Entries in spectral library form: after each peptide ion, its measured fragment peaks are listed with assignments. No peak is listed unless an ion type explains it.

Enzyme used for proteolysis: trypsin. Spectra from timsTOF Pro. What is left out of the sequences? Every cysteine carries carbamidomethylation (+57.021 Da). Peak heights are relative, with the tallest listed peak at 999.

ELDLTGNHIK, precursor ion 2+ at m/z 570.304
215.135 57 a2
225.120 35 b2-H2O
251.146 30 int. HI
252.108 63 int. NH
309.130 101 int. GNH
330.166 38 a3
340.147 51 b3-H2O
358.158 105 b3
379.241 31 y3-H2O
397.254 187 y3
410.177 154 int. TGNH
494.271 28 y4-NH3
551.292 111 y5-NH3
554.276 43 b5-H2O
568.317 347 y5
651.358 57 y6-H2O
652.338 70 y6-NH3
669.364 999 y6
764.437 61 y7-H2O
765.426 32 y7-NH3
782.448 382 y7
897.471 699 y8
Confidence: 0.99